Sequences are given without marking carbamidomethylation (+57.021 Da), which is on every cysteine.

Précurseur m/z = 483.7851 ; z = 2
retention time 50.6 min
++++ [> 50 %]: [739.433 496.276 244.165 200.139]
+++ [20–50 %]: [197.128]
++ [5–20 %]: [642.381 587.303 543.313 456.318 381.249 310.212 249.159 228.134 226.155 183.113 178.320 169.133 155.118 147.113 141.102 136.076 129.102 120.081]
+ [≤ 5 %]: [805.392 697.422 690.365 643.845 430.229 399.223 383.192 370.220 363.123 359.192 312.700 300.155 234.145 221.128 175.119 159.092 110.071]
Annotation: 147.11 [y1 +K], 244.17 [y2 +P], 359.19 [y3 +D], 430.23 [y4 +A], 543.31 [y5 +L], 642.38 [y6 +V], 739.43 [y7 +P], 370.22 [y7++], 228.13 [b2 +NI], 129.10 [y1-H2O], 226.16 [y2-H2O], 200.14 [a2], 169.13 [internal-PV-CO], 197.13 [internal-PV], 300.16 [internal-LAD], 310.21 [internal-IPV], 381.25 [internal-PVLA], 399.22 [internal-VLAD], 496.28 [internal-PVLAD]
What it could be:
1. NIPVLADPK: 99%
PTMs: none
Elemental formula: C44H75N11O13
Monoisotopic mass: 965.5546 Da
Precursor error: +1.1 ppm
Matched intensity: 78%
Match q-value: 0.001
Precursor neutral mass: 965.556 Da
Order not shown by the fragments: N1-I2

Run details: Proteolytic enzyme: trypsin. The method of fragmentation was HCD.